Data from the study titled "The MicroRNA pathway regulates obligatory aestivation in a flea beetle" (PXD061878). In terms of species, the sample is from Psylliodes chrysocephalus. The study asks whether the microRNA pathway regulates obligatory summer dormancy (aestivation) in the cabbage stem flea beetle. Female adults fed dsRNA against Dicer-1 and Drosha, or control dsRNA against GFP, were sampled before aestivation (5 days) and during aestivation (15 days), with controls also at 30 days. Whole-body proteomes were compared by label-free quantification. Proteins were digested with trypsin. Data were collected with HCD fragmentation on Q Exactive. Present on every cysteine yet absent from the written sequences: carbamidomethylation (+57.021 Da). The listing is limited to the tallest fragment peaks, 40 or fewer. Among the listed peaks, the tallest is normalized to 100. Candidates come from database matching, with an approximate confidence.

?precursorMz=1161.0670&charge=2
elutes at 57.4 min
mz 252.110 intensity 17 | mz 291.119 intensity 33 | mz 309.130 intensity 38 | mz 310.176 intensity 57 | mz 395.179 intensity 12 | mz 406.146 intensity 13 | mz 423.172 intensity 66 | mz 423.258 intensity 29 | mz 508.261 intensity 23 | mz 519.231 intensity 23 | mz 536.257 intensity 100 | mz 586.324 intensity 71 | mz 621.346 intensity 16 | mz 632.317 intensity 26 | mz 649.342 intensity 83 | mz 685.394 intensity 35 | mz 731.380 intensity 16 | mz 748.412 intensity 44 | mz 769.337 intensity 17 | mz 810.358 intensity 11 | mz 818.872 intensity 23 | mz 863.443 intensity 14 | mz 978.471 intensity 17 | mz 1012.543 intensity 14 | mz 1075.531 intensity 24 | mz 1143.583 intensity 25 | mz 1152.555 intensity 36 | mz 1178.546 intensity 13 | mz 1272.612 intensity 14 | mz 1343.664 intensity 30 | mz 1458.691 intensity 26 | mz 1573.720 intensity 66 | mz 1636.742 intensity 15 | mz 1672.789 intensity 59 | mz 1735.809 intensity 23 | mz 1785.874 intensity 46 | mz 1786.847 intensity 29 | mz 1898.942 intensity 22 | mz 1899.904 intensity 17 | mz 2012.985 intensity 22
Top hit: GNHNLLVDDAEMNNVVYLYK, 99%
Formula: C102H157N27O33S
Calculated mass: 2320.1158 Da
Precursor mass error: +1.6 ppm
Share of listed intensity explained: 96%
Cleavages seen: 16 of 19
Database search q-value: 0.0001
Protein match: C-CAP/cofactor C-like domain-containing protein (PSYICH_LOCUS6507, A0A9P0CT59)
Location: 280-299
Organism: Psylliodes chrysocephalus
Measured neutral mass: 2320.119 Da
Residues the ladder does not order: G1-N2, Y19-K20
Annotation: 252.110 internal-NH, 291.119 b3-H2O, 309.130 b3, 310.176 y2, 395.179 a4, 406.146 b4-NH3, 423.172 b4, 423.258 y3, 508.261 a5, 519.231 b5-NH3, 536.257 b5, 586.324 y4, 621.346 a6, 632.317 b6-NH3, 649.342 b6, 685.394 y5, 731.380 b7-NH3, 748.412 b7, 769.337 b14 2+, 810.358 b15-NH3 2+, 818.872 b15 2+, 863.443 b8, 978.471 b9, 1012.543 y8, 1075.531 y18 2+, 1143.583 y9, 1152.555 precursor-NH3 2+, 1178.546 b11, 1272.612 y10, 1343.664 y11, 1458.691 y12, 1573.720 y13, 1636.742 b15, 1672.789 y14, 1735.809 b16, 1785.874 y15, 1898.942 y16, 2012.985 y17